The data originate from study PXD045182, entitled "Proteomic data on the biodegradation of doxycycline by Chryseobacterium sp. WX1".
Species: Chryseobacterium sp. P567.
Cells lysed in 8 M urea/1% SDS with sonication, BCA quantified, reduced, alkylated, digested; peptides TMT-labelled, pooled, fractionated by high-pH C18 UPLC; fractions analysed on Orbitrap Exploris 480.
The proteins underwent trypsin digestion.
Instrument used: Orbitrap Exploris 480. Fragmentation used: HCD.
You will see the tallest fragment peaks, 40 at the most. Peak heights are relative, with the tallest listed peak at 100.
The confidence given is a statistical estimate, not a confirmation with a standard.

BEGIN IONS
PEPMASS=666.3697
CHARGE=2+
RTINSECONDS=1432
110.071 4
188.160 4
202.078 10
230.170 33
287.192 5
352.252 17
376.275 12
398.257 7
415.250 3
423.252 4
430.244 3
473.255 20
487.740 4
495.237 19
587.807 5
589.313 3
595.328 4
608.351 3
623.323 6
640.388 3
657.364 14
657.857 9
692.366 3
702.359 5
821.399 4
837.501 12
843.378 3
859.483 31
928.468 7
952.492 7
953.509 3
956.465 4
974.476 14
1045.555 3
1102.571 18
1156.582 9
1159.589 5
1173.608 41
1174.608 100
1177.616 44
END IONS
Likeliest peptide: (+229.16)-GADAYNLK(+229.16) plus a sodium ion in place of a proton (+21.982 Da), site not determined
How sure: low, 45%
Measured neutral mass: 1330.725 Da
Peaks accounted for: 230.17 -> tag ion, 495.24 -> b3+, 657.36 -> p-H2O++, 837.50 -> y5+, 376.28 -> y1+, 657.86 -> p-NH3++, 928.47 -> a7+, 287.19 -> b1+, 956.47 -> b7+, 843.38 -> b6+, 1045.56 -> y7+